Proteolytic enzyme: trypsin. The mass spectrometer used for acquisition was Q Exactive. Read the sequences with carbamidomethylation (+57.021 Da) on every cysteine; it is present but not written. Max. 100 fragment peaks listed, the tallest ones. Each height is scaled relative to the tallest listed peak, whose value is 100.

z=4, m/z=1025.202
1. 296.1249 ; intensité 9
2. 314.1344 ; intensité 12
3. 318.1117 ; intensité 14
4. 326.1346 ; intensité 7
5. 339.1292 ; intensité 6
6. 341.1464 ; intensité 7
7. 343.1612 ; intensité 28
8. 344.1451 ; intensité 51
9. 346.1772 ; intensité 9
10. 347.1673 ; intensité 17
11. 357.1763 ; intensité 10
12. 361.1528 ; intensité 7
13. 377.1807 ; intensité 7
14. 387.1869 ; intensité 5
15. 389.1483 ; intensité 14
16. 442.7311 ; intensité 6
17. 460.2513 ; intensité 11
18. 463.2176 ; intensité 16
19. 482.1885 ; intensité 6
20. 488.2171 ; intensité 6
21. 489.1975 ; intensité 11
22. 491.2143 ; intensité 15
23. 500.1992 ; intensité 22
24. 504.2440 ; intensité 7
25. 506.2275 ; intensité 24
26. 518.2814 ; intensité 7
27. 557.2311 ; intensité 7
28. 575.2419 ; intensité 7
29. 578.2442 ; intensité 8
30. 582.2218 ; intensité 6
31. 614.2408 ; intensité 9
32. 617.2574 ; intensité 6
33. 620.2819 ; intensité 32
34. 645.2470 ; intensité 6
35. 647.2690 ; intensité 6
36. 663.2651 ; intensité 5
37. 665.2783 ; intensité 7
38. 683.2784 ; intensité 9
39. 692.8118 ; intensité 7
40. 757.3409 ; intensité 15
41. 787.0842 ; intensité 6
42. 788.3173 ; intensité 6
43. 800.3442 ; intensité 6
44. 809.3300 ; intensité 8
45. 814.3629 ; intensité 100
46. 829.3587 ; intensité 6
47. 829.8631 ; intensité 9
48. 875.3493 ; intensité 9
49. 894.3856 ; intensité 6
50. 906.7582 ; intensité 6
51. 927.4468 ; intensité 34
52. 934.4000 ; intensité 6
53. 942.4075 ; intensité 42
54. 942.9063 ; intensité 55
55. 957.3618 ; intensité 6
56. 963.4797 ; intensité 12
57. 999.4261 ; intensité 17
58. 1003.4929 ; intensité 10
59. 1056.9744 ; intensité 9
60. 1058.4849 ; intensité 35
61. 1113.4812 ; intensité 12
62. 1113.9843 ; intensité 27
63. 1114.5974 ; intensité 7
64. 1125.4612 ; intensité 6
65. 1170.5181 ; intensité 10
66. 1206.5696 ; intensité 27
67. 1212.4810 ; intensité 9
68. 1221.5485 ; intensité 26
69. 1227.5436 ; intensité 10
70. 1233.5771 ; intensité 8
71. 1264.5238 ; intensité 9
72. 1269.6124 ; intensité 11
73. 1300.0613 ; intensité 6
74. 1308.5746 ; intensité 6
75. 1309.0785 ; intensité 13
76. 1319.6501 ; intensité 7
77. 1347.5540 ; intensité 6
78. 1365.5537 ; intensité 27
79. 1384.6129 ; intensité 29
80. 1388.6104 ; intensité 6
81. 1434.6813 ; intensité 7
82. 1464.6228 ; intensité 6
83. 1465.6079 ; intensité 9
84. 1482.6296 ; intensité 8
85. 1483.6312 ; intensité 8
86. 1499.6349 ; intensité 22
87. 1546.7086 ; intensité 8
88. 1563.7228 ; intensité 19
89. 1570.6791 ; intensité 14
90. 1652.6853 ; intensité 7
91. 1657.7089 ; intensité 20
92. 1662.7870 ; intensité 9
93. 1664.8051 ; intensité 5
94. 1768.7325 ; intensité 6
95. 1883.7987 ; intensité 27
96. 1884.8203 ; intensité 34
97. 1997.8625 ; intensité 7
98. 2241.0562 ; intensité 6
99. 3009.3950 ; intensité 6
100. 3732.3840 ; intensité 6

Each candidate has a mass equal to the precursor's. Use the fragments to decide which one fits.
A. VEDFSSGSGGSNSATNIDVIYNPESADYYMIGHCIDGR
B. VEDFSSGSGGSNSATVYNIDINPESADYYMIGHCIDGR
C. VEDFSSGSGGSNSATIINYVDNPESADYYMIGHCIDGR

The answer is B. Tally of matched b and y ions: 23 for A, 26 for B and 23 for C.

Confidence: 99%
Peak assignments:
814.3629 y7
942.9063 y16^2+i
344.1451 b3
942.4075 y16^2
1058.4849 y9
927.4468 y8
620.2819 y5
1384.6129 y11
343.1612 int. NID
1883.7987 y16
1113.9843 y19^2+i
1365.5537 b15-H2O
1221.5485 y10
506.2275 int. YNID
1499.6349 y12
500.1992 int. PESAD
1657.7089 y14
347.1673 y3
999.4261 y17^2
463.2176 a4
757.3409 y6
491.2143 b4
1570.6791 y13
389.1483 int. CID
1309.0785 y22^2+i
1113.4812 y19^2
314.1344 int. PES
460.2513 y4
296.1249 int. PES-H2O
829.8631 y14^2+i
1465.6079 b16-NH3
809.3300 b8
1483.6312 b16+i
578.2442 b5
1482.6296 b16
1997.8625 y17
377.1807 int. VYN
341.1464 int. NPE
692.8118 y11^2
665.2783 b6
326.1346 b3-H2O
1768.7325 y15-H2O
829.3587 y14^2
1464.6228 b16-H2O
647.2690 b6-H2O
1308.5746 y22^2
1300.0613 y22-NH3^2
663.2651 int. PESADY